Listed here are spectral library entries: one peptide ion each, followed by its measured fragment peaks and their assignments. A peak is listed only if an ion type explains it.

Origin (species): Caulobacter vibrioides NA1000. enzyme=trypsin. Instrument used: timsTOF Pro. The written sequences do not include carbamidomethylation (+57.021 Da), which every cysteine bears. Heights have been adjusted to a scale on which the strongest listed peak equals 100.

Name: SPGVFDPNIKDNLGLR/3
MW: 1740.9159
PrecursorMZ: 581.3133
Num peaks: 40
224.1037 2 b3-H2O
242.1129 6 b3
254.1488 2 int PGV
263.1015 2 int FD
313.1865 8 a4
323.1705 2 b4-H2O
325.1874 2 int PNI
327.1302 1 int DPN
341.1810 5 b4
345.2250 3 y3
362.1704 1 int VFD
419.1916 2 int GVFD
458.3074 4 y4
470.2450 2 b5-H2O
474.1964 1 int FDPN
488.2547 2 b5
516.2449 11 int PGVFD
568.3107 2 int PNIKD
570.3331 69 y10^2+
585.2688 1 b6-H2O
603.2786 8 b6
687.3787 25 y6
750.9137 2 y13^2+
798.4512 2 y7-NH3
814.3727 4 b8
815.4735 25 y7
927.4561 2 b9
928.5557 8 y8
1025.5730 2 y9-NH3
1042.6014 9 y9
1122.6251 10 y10-NH3
1139.6555 100 y10
1237.6552 2 y11-NH3
1254.6807 9 y11
1401.7512 30 y12
1539.8169 2 y14-H2O
1557.8403 38 y14
1636.8723 2 y15-H2O
1654.8936 43 y15
1741.9220 10 parent
ID confidence: 0.99

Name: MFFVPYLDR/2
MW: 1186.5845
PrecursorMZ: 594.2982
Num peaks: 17
251.1198 19 a2
267.1472 3 int FF-CO
273.1175 2 y2-NH3
279.1157 15 b2
295.1414 2 int FF
394.2144 1 int FFV
403.2283 2 y3
426.1837 22 b3
497.2569 1 a4
525.2521 2 b4
549.2664 1 y4-NH3
566.2910 7 y4
646.3176 6 y5-NH3
663.3449 100 y5
762.4137 19 y6
909.4826 34 y7
1056.5502 6 y8
ID confidence: 0.99

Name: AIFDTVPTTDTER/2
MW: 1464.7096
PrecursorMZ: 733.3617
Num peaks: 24
263.1040 1 int FD
332.1956 2 b3
346.1395 11 int FDT-H2O
364.1510 7 int FDT
376.1868 3 int IFD
405.2066 2 y3
447.2235 4 b4
463.2172 1 int FDTV
520.2385 2 y4
520.2780 1 a5
530.2596 7 b5-H2O
548.2712 10 b5
619.3471 4 a6
621.2877 1 y5
629.3287 14 b6-H2O
647.3395 6 b6
722.3275 4 y6
724.3613 3 parent-H2O^2+
819.3837 100 y7
918.4520 8 y8
1019.4944 7 y9
1134.5250 8 y10
1263.5859 4 y11-H2O
1281.5959 6 y11
ID confidence: 0.99